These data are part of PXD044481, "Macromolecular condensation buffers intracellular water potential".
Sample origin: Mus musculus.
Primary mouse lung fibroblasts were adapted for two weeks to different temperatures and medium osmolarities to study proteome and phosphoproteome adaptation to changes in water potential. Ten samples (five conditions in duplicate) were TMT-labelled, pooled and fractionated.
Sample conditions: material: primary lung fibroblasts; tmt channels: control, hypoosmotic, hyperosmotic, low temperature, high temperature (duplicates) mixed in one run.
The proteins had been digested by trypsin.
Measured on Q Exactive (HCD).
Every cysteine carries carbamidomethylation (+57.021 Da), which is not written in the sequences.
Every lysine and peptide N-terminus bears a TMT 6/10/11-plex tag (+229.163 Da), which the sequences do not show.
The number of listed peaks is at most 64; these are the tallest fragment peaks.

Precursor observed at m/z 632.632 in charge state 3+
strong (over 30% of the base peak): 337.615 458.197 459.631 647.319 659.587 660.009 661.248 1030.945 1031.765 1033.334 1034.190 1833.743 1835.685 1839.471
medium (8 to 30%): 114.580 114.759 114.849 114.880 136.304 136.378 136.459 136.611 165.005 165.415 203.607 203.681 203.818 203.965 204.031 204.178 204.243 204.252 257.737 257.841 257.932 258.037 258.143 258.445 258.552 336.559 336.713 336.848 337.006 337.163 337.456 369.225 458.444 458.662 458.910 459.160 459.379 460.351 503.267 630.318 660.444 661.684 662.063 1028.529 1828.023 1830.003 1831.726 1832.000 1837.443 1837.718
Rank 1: ASDSGPSSSSSSSSSPPR (60%); alternatively anything else (40%)
Precursor neutral mass: 1894.874 Da
Matched peaks: 369.23 y3, 503.27 b3, 630.32 y6, 647.32 b5